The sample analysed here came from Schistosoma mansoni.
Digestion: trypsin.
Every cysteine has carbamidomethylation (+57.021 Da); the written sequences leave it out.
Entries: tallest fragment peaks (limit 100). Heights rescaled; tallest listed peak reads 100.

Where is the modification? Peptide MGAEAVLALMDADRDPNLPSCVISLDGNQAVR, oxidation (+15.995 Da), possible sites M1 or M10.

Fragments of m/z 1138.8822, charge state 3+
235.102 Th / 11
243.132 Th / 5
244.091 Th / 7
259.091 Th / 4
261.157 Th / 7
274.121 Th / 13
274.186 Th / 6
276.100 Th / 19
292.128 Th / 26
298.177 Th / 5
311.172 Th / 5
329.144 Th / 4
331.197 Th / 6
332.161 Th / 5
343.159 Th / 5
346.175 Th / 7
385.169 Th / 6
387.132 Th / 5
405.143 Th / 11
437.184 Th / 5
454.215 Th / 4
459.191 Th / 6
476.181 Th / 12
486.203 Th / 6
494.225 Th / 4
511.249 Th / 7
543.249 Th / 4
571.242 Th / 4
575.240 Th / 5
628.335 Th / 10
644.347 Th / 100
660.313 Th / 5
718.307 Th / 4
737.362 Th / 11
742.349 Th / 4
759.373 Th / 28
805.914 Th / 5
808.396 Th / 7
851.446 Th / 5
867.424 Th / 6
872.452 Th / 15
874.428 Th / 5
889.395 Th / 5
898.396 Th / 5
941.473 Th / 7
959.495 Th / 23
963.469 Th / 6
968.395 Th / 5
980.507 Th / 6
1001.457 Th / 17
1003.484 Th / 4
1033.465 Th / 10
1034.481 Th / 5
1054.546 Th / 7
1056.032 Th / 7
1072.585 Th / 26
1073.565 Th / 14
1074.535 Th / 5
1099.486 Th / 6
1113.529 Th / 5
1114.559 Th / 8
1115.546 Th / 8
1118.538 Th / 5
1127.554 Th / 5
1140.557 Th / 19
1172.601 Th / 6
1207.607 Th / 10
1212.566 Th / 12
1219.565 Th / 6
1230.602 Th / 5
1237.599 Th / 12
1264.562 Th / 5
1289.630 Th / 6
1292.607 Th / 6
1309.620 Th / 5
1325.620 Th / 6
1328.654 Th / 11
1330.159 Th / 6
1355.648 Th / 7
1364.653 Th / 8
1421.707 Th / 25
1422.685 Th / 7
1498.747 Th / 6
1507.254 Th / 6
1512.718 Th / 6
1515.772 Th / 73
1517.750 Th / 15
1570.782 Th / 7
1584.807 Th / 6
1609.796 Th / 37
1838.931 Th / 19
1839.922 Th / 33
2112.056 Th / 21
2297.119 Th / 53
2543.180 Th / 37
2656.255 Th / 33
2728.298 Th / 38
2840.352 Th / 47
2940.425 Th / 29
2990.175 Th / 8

M1 is the site: M[Oxidation]GAEAVLALMDADRDPNLPSCVISLDGNQAVR. Agreement with b3+ at 276.100, b5+ at 476.181 and y26+ at 2840.352 is found for M1 but not for M10.

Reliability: 99%
Labelled peaks: y2+ 274.186, b3+ 276.100, internal-LPS 298.177, internal-GAEA 329.144, b4-H2O+ 387.132, b4+ 405.143, b5+ 476.181, b6-CH4SO+ 511.249, b6+ 575.240, y6+ 644.347, y7-NH3+ 742.349, b8+ 759.373, y15-H2O++ 805.914, b9+ 872.452, y9-H2O+ 941.473, y9+ 959.495, b10+ 1003.484, y10-H2O+ 1054.546, y19++ 1056.032, y10+ 1072.585, y20++ 1113.529, b11+ 1118.538, y21-NH3++ 1140.557, b23-H2O++ 1219.565, b25++ 1328.654, y25-NH3++ 1355.648, y14-NH3+ 1498.747, y14+ 1515.772, y17+ 1839.922, y21+ 2297.119, b24+ 2543.180, b25+ 2656.255, y26+ 2840.352